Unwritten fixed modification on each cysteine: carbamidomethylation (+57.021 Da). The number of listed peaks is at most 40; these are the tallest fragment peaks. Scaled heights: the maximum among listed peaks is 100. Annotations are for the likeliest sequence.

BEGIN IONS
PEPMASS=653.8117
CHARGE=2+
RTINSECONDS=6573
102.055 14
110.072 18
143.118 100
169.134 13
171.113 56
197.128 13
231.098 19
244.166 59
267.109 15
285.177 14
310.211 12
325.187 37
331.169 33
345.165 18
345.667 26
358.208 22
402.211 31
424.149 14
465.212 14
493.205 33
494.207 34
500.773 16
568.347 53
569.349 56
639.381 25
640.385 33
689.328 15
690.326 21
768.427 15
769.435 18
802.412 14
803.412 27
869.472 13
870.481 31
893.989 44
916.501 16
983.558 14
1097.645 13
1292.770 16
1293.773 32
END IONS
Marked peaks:
* 689.328 = y6
* 345.165 = y6²⁺
* 402.211 = b3 +CLK
Putative peptide: CLKDTDCPGIK
Confidence: 60%
Next best: anything else - 40%
Precursor neutral mass: 1305.609 Da

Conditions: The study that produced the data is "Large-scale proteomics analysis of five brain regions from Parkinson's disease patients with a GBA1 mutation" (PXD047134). Sample organism: Homo sapiens. Sample details: material: brain tissue; clinical group: idiopathic Parkinson's disease. Enzyme: trypsin. Precursors were fragmented using HCD; instrument: Q Exactive HF.